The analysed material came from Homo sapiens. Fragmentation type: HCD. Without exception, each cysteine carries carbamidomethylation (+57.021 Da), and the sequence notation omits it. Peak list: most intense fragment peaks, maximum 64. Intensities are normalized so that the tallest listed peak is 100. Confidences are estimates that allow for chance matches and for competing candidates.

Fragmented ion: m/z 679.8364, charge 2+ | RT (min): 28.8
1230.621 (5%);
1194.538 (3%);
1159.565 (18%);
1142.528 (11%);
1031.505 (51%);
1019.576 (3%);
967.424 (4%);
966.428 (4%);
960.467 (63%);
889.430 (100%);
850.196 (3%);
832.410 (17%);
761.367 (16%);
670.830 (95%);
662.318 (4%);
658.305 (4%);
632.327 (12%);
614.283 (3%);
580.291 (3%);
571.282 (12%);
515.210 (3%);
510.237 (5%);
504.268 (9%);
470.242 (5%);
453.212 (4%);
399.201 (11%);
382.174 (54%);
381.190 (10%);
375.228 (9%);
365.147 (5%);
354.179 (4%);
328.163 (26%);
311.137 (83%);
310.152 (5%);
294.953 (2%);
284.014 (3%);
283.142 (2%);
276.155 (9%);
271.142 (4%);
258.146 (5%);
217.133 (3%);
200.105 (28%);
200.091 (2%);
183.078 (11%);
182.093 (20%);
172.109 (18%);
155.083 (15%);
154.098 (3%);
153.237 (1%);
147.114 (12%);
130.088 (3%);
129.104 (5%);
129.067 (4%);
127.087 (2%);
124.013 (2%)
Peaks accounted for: 129.067 (int. AG), 129.104 (y(1)-H2O), 130.088 (y(1)-NH3), 147.114 (y(1)), 172.109 (a(2)), 182.093 (b(2)-H2O), 183.078 (b(2)-NH3), 200.105 (b(2)), 258.146 (y(2)-H2O), 271.142 (int. AQA), 276.155 (y(2)), 310.152 (b(3)-H2O), 311.137 (b(3)-NH3), 328.163 (b(3)), 375.228 (y(3)), 381.190 (y(6)++), 382.174 (b(4)-NH3), 399.201 (b(4)), 453.212 (b(5)-NH3), 470.242 (b(5)), 504.268 (y(4)), 510.237 (b(6)-NH3), 571.282 (y(11)-H2O++), 580.291 (y(11)++), 632.327 (y(5)), 670.830 (prec-H2O++), 761.367 (y(6)), 832.410 (y(7)), 889.430 (y(8)), 960.467 (y(9)), 966.428 (b(10)-H2O), 967.424 (b(10)-NH3), 1031.505 (y(10)), 1142.528 (y(11)-NH3), 1159.565 (y(11)), 1194.538 (b(12)-H2O)
Sequence: QAQAAGAEQEVEK
Confidence: 0.99
Monoisotopic mass: 1357.6474 Da
Mass error: +8.0 ppm
Source protein: Flap endonuclease 1 (FEN1, P39748)
Location: 113-125
Protein's organism: Homo sapiens
Measured neutral mass: 1357.658 Da
Residues whose order the peaks leave open: Q1-A2